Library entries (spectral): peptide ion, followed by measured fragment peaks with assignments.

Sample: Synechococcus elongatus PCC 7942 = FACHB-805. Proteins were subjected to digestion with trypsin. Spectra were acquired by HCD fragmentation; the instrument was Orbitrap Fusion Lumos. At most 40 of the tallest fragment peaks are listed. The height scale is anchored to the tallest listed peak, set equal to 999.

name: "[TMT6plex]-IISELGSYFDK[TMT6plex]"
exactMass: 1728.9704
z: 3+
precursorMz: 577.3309
masses: [119.049, 120.081, 136.076, 159.092, 175.119, 223.108, 230.171, 246.156, 262.119, 283.144, 315.260, 343.255, 376.276, 454.284, 456.339, 463.289, 491.303, 498.808, 523.809, 525.360, 543.371, 557.386, 589.330, 638.372, 644.418, 654.404, 672.414, 686.347, 704.358, 757.384, 775.395, 784.513, 785.498, 801.435, 842.519, 888.468, 901.557, 911.541, 929.551, 945.488]
heights: [34, 483, 999, 148, 96, 135, 256, 87, 37, 51, 76, 205, 416, 53, 228, 82, 649, 78, 33, 70, 143, 98, 46, 625, 121, 64, 679, 100, 76, 88, 40, 50, 163, 116, 219, 34, 71, 174, 159, 59]
assignment: [null, "F immonium", "Y immonium", null, null, null, "whole tag", "y2^2", null, null, "a1", "b1", "y1", null, "b2", null, "y2", null, null, "b3-18", "b3", null, null, "y3", "a4", "b4-18", "b4", null, null, null, null, null, "b5", "y4", "b6", "y5", "a7", "b7-18", "b7", "y6"]
Certainty: very high, 99%

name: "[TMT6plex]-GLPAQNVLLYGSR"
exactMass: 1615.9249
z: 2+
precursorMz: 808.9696
masses: [136.076, 158.092, 175.119, 230.170, 259.197, 287.192, 297.156, 302.146, 319.172, 329.239, 348.716, 372.281, 376.275, 400.276, 405.737, 411.198, 455.271, 465.209, 482.236, 501.324, 510.267, 568.366, 595.320, 623.351, 696.424, 708.404, 799.963, 800.462, 909.536, 921.513, 1022.620, 1049.573, 1120.610, 1135.703, 1217.663, 1330.746, 1387.766, 1459.800, 1461.809, 1462.814]
heights: [81, 63, 217, 579, 121, 771, 77, 105, 93, 63, 80, 884, 72, 914, 239, 97, 151, 92, 120, 77, 103, 142, 85, 67, 166, 110, 81, 117, 181, 117, 151, 89, 96, 77, 999, 66, 134, 607, 530, 582]
assignment: ["Y immonium", "y1-17", "y1", "whole tag", "a1", "b1", "int. PAQ", "y3-17", "y3", null, null, "a2", null, "b2", null, "int. PAQN", null, "y4-17", "y4", null, "int. PAQNV", "b4", "y5", "int. PAQNVL", "b5", "y6", "precursor-18^2", "precursor-17^2", "b7", "y8", "b8", "y9", "y10", "b9", "y11", "y12", null, null, null, null]
Certainty: very high, 99%

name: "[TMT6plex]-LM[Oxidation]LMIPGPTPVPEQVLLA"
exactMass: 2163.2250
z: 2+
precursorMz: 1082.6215
masses: [169.134, 197.129, 199.108, 200.140, 203.139, 227.103, 228.135, 230.171, 244.130, 258.109, 309.156, 325.187, 327.167, 335.172, 341.219, 343.255, 353.183, 355.162, 426.236, 450.236, 454.230, 490.291, 521.309, 531.294, 539.320, 539.376, 549.304, 551.281, 567.315, 603.375, 670.417, 706.420, 734.416, 755.507, 783.501, 819.505, 847.500, 1001.574, 1199.675, 1395.796]
heights: [108, 57, 130, 65, 37, 345, 86, 42, 142, 41, 46, 44, 74, 181, 42, 61, 181, 999, 130, 45, 392, 54, 82, 45, 85, 37, 146, 41, 119, 88, 169, 38, 387, 41, 233, 83, 677, 68, 86, 67]
assignment: [null, null, null, null, "y2", null, null, "whole tag", null, null, null, null, null, null, "int. QVL", "b1", "int. PGPT", "int. PEQ", null, "int. PGPTP", "int. VPEQ", "b2", null, null, null, "b3-64", "int. PGPTPV", "int. PVPEQ", "int. PEQVL", "b3", "b4-64", "a4", "b4", null, "b5-64", "a5", "b5", "b7", "b9", "b11"]
Certainty: very high, 99%

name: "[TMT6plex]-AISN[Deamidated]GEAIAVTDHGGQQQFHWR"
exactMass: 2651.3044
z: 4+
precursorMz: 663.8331
masses: [110.071, 143.118, 157.134, 171.113, 175.119, 185.129, 230.170, 301.208, 345.197, 361.199, 414.292, 416.272, 444.266, 498.257, 501.324, 616.350, 640.805, 645.327, 656.345, 671.420, 673.372, 698.319, 748.842, 773.383, 774.424, 784.405, 798.377, 802.415, 825.387, 833.895, 845.457, 873.452, 883.500, 890.939, 901.443, 968.526, 1086.523, 1143.544, 1169.640, 1170.637]
heights: [383, 148, 204, 129, 461, 179, 211, 183, 307, 287, 405, 129, 247, 233, 301, 336, 526, 235, 191, 236, 578, 158, 331, 131, 190, 170, 252, 975, 144, 596, 226, 999, 341, 133, 126, 130, 192, 524, 197, 237]
assignment: ["H immonium", "int. AV-28", "int. AI-28", "int. AV", "y1", "int. AI", "whole tag", "b1", null, "y2", "b2", null, null, "y3", "b3", "b4", "y10^2", "y4", "b5-17", null, "b5", "y11^2", "y12^2", "y5", "a6", "b6-18", "y13^2", "b6", "y14-17^2", "y14^2", "a7", "b7", null, null, "y6", "b8-18", "y8", "y9", null, null]
Certainty: very high, 98%

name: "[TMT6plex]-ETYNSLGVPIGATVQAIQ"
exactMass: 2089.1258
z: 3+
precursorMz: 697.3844
masses: [110.071, 120.081, 136.076, 147.077, 173.129, 183.150, 200.103, 211.145, 212.103, 228.135, 230.114, 230.171, 260.161, 268.166, 311.172, 329.182, 339.203, 359.213, 400.219, 403.698, 412.703, 422.240, 440.251, 460.262, 515.303, 521.309, 539.319, 623.323, 662.367, 667.379, 737.368, 738.421, 796.405, 806.389, 824.400, 909.489, 937.484, 994.506, 1065.578, 1093.574]
heights: [114, 202, 176, 805, 71, 270, 87, 122, 73, 78, 73, 138, 169, 198, 84, 96, 235, 95, 70, 154, 125, 264, 226, 155, 81, 145, 140, 177, 90, 175, 325, 148, 86, 182, 594, 77, 185, 999, 145, 440]
assignment: [null, null, "Y immonium", "y1", null, "int. PI-28", "int. QA", "int. PI", "int. GAT-18", "int. VQ", "int. GAT", "whole tag", "y2", "int. PIG", "int. TVQ-18", "int. TVQ", "int. PIGA", "b1", "int. ATVQ", null, null, null, "int. PIGAT", "b2", null, null, "int. PIGATV", "b3", null, null, "b4", null, "a5", "b5-18", "b5", "a6", "b6", "b7", "a8", "b8"]
Certainty: very high, 99%

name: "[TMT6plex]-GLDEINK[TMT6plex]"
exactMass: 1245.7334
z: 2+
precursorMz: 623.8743
masses: [121.067, 121.291, 121.402, 158.136, 173.150, 176.160, 186.153, 188.160, 229.166, 230.171, 259.198, 287.192, 330.271, 372.282, 376.277, 400.277, 443.320, 473.294, 490.320, 515.304, 603.404, 614.871, 615.365, 616.352, 644.347, 714.435, 729.436, 732.447, 757.431, 847.474, 871.473, 889.483, 960.556, 1017.580, 1071.593, 1072.594, 1074.604, 1089.614, 1091.626, 1092.626]
heights: [34, 32, 38, 42, 79, 54, 64, 47, 35, 933, 69, 198, 68, 129, 217, 141, 37, 37, 321, 575, 182, 101, 102, 80, 386, 40, 84, 333, 163, 154, 160, 149, 70, 202, 61, 78, 131, 901, 793, 999]
assignment: [null, null, null, null, null, null, null, null, null, "whole tag", "a1", "b1", null, "a2", "y1", "b2", null, "y2-17", "y2", "b3", "y3", "precursor-18^2", "precursor-17^2", "a4", "b4", "y4-18", "a5", "y4", "b5", "y5", "b6", null, "y6", null, null, null, null, null, null, null]
Certainty: very high, 99%